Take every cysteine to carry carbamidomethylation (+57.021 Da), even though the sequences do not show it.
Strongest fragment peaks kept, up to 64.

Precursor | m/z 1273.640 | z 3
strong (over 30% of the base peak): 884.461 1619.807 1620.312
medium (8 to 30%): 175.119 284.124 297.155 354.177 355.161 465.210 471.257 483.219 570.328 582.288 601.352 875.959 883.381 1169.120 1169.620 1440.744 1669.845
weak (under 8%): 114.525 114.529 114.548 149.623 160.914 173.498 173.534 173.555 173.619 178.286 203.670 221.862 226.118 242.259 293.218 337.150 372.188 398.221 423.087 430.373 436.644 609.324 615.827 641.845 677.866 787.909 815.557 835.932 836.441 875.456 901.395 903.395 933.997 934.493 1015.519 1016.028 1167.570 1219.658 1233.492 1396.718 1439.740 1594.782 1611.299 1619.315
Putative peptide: (+42.01)-SGPAQVPMMSPNGSVPPIYVPPGYAPQVIEDNGVRR - highly likely, 90%
Formula: C169H264N46O51S2
Monoisotopic mass: 3817.8920 Da
Share of listed intensity explained: 51%
Ions assigned: 175.119 = y1, 601.352 = y5, 641.845 = y11(2+), 835.932 = y15(2+), 884.461 = y16(2+), 933.997 = y17(2+), 1015.519 = y18(2+), 1169.120 = y21(2+), 1439.740 = y27(2+), 1619.315 = y30(2+), 284.124 = b3, 355.161 = b4, 483.219 = b5, 582.288 = b6, 875.456 = y16-H2O(2+), 337.150 = b4-H2O, 465.210 = b5-H2O, 226.118 = internal GPA, 297.155 = internal PAQ, 354.177 = internal GPAQ, 471.257 = internal PPIY, 570.328 = internal PPIYV, 836.441 = y15(2+) M+1, 875.959 = y16-H2O(2+) M+1, 1016.028 = y18(2+) M+1, 1169.620 = y21(2+) M+1

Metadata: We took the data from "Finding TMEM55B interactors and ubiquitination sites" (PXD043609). The sample was prepared from Homo sapiens. Experimental condition: strain: U2OS; material: cells; genotype: overexpression of TMEM55B-GFP; extract: GFP immunoprecipitation, gel bands. Peptides were generated by digestion with trypsin. Note that the data were acquired on Orbitrap Fusion Lumos with HCD fragmentation.